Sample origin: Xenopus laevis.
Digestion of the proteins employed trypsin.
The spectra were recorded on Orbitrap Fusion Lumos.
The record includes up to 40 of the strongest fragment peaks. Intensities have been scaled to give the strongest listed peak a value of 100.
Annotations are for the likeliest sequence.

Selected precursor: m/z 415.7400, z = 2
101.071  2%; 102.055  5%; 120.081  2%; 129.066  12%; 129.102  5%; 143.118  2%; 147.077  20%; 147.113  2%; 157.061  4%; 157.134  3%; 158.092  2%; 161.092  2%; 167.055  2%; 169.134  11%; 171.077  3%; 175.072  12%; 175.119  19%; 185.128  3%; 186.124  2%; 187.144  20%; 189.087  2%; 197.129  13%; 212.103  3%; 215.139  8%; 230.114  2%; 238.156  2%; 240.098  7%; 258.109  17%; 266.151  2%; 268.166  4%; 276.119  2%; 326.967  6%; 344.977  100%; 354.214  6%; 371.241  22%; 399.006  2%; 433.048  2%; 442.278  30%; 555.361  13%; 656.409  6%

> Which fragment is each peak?
mz,ion
175.119,y1
371.241,y3
442.278,y4
555.361,y5
656.409,y6
175.072,b2
276.119,b3
158.092,y1-NH3
354.214,y3-NH3
157.061,b2-H2O
258.109,b3-H2O
147.077,a2
157.134,internal-LA-CO
161.092,internal-ST-CO
169.134,internal-PV-CO
171.077,internal-ST-H2O
185.128,internal-LA
187.144,internal-TL-CO
189.087,internal-ST
197.129,internal-PV
215.139,internal-TL
268.166,internal-APV

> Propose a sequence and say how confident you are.
SSTLAPVR [confident, 99%]

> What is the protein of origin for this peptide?
Mediator of DNA damage checkpoint protein 1 (mdc1.L, A0A8J0TJ65), residues 1835 to 1842; it is shared, with other genes numbering 2.

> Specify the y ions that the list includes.
y1, y3, y4, y5 and y6.